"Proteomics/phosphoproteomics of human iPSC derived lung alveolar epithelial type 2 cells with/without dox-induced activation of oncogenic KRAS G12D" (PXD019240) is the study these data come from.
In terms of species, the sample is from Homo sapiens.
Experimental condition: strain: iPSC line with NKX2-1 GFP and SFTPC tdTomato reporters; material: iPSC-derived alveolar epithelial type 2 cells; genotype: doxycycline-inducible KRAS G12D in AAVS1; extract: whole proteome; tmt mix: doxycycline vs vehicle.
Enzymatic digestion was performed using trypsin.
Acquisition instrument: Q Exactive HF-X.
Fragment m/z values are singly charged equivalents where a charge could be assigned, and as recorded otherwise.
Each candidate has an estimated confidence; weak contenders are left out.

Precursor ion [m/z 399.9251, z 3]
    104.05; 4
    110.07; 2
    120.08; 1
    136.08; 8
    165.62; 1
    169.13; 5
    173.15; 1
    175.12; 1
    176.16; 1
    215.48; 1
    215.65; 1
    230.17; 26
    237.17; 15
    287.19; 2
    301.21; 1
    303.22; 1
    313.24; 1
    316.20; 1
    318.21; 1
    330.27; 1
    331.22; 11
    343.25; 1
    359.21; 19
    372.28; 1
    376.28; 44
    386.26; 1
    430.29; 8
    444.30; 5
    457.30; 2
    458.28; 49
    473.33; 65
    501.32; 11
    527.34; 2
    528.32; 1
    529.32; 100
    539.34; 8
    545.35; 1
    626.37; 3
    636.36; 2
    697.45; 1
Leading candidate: (tmt)-EVAPVPK(tmt) [very strong]
Monoisotopic mass: 1196.7535 Da; Precursor mass error: +0.0 ppm; From protein: Nicotinate-nucleotide pyrophosphorylase [carboxylating] (QPRT, Q15274); Protein positions: 289-295; Neutral mass: 1196.753 Da; Residues whose order the peaks leave open: none
Assigned peaks:
whole tag: 230.17
y2 2+: 237.17
a1: 331.22
b1: 359.21
y1: 376.28
a2: 430.29
b2: 458.28
y2: 473.33
a3: 501.32
b3: 529.32
b4: 626.37